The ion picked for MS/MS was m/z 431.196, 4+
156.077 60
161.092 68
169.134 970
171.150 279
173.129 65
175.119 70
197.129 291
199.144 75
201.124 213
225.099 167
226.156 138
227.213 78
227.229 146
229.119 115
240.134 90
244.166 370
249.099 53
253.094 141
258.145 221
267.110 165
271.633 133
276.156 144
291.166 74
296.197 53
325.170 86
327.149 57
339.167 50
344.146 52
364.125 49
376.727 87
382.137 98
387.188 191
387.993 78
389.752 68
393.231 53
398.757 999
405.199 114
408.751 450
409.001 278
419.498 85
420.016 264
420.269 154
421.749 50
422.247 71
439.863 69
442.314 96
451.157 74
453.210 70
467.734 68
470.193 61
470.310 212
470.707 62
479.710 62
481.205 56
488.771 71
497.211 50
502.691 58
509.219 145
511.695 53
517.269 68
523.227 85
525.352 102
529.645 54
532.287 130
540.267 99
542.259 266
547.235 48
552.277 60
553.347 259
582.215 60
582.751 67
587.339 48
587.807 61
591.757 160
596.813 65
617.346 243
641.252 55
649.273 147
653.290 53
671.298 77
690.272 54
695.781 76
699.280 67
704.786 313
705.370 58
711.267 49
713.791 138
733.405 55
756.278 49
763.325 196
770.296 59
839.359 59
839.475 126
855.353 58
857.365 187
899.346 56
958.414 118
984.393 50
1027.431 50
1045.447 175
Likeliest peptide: PVVEDHSTGEEHEEK
Reliability: 0.99
Modified residues: none
Elemental formula: C71H108N20O30
Monoisotopic mass: 1720.7540 Da
Explained intensity: 39%
Backbone bonds with an ion: 11 of 14
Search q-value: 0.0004
Protein match: Extended synaptotagmin-1 isoform X1 (esyt1b, A0A8N7T8M6)
Position in protein: 1256-1270
Species: Danio rerio
What each peak is: a2 at 169.134, y12-18(2+) at 704.786, b2 at 197.129, y4 at 542.259, y2-18 at 258.145, y13(2+) at 763.325, y3-18 at 387.188, y7 at 857.365, y9 at 1045.447, y10(2+) at 591.757, y11(2+) at 649.273, y13(3+) at 509.219, y2 at 276.156, y12(2+) at 713.791, y4(2+) at 271.633, y8 at 958.414, y3 at 405.199, b5 at 540.267, internal-EDH at 382.137, y9(2+) at 523.227, y5 at 671.298, b12(3+) at 439.863, y10-18(2+) at 582.751, y8-18(2+) at 470.707, y8(2+) at 479.710, y7-18 at 839.359, y5-18(2+) at 327.149, internal-VEDH at 481.205, y5-18 at 653.290, b3 at 296.197, internal-VED at 344.146, b6(2+) at 339.167, y9-18 at 1027.431, internal-EDH-18 at 364.125

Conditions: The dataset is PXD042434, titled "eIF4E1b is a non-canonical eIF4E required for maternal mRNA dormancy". Derived from Danio rerio. Peptides were produced with trypsin as the protease. Frag. method: HCD.